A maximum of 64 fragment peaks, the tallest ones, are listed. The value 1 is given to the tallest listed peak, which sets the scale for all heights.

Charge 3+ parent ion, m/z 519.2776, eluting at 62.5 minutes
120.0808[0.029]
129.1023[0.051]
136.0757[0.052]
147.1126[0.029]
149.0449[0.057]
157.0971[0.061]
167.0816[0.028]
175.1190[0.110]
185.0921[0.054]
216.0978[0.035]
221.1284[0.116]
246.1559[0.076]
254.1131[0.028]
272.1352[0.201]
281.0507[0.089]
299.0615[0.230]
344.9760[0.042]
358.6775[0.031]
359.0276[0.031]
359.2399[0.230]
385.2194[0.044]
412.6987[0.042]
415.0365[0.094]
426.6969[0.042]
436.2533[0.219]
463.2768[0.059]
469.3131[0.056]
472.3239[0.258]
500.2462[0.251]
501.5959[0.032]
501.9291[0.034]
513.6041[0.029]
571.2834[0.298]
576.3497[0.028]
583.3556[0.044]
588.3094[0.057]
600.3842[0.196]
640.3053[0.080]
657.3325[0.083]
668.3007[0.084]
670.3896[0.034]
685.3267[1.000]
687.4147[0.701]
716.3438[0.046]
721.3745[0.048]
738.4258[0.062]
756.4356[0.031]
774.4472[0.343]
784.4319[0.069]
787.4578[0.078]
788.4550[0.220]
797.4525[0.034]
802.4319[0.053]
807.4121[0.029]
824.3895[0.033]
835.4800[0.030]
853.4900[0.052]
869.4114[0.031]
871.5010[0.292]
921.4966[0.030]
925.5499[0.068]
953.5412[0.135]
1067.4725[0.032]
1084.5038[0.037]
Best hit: RN[+0.9840]LDANPSSQIIAR (very high)
Error: -0.3 ppm
Backbone bonds with an ion: 12 of 13
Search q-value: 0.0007
From protein: Structural maintenance of chromosomes protein 2 (SMC2, P38989)
Protein positions: 733-746
Species: Saccharomyces cerevisiae
Order taken from the database: R1-N2
Identified fragments:
- b6, 685.3267
- y6, 687.4147
- y7, 774.4472
- b5, 571.2834
- y8, 871.5010
- y4, 472.3239
- b4, 500.2462
- y3, 359.2399
- y8(2+), 436.2533
- b2, 272.1352
- y5, 600.3842
- y1, 175.1190
- b6-NH3, 668.3007
- a6, 657.3325
- y2, 246.1559
- PS-CO internal, 157.0971
- PS internal, 185.0921
- y8-H2O, 853.4900
- b3, 385.2194
- y5-NH3, 583.3556
- b8-NH3(2+), 426.6969
- b10, 1084.5038
- SQ internal, 216.0978
- y6-NH3, 670.3896
- b10-NH3, 1067.4725
- b8, 869.4114
- y7-H2O, 756.4356
- p-NH3(3+), 513.6041
- PS-H2O internal, 167.0816

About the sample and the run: The sample analysed here came from Saccharomyces cerevisiae. Recorded for this sample: material: recombinant full-length Sgo1 with condensin holo-complex; treatment: BS3 crosslinking; extract: gel band, GluC then trypsin digest. Protein digestion was performed with trypsin. Which instrument? Orbitrap Fusion Lumos.